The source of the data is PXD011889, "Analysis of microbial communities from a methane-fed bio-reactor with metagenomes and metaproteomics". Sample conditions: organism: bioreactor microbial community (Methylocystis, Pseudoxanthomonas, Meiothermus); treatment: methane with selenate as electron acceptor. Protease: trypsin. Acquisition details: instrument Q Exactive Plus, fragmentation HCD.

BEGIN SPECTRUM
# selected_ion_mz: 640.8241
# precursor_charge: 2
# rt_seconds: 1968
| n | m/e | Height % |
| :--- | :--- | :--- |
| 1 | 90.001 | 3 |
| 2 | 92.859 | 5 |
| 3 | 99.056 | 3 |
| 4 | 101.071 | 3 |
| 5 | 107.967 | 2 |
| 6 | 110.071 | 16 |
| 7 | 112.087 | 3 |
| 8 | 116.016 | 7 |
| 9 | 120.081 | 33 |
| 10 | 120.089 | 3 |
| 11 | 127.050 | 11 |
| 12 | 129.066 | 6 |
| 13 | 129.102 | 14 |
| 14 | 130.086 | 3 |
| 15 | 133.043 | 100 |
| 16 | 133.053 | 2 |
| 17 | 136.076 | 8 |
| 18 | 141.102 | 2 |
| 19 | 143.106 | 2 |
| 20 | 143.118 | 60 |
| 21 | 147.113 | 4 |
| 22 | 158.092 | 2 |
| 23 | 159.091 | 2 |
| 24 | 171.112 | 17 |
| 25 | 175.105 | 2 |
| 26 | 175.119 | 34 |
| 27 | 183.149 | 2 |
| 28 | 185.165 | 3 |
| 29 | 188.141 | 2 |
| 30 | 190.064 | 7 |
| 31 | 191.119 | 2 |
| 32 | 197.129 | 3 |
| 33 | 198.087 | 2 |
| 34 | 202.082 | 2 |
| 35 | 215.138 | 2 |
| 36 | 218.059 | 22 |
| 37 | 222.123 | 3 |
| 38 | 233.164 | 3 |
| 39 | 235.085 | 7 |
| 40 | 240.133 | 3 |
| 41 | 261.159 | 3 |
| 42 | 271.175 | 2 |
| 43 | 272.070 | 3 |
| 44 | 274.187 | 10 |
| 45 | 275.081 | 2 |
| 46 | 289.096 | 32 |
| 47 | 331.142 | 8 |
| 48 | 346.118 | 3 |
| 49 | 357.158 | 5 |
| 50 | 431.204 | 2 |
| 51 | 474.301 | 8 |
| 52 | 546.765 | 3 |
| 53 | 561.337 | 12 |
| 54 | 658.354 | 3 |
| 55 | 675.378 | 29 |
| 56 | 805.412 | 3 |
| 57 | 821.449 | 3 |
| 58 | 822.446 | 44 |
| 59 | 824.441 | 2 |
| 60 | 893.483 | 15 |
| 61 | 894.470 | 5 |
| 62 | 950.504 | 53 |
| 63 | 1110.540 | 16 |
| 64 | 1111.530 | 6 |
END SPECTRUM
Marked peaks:
175.119,y1 +R
274.187,y2 +V
474.301,y4 +SI
561.337,y5 +S
675.378,y6 +N
822.446,y7 +F
893.483,y8 +A
950.504,y9 +G
1110.540,y10 +C[Carbamidomethyl]
171.112,b2 +GL
331.142,b3 +C[Carbamidomethyl]
158.092,y1-NH3
658.354,y6-NH3
805.412,y7-NH3
546.765,y10-H2O++
143.118,a2
101.071,GA-CO internal
129.066,GA internal
190.064,C[Carbamidomethyl]G-CO internal
202.082,NS internal
218.059,C[Carbamidomethyl]G internal
289.096,C[Carbamidomethyl]GA internal
112.087,imm R-NH3
120.081,imm F
133.043,imm C(cam)
Suggested sequence: GLC[Carbamidomethyl]GAFNSSIVR
Confidence in the match: 99%
Modified residues: carbamidomethylation on C3; Formula: C54H89N17O17S; Share of listed intensity explained: 77%; Measured neutral mass: 1279.634 Da; Order taken from the database: G1-L2, S9-I10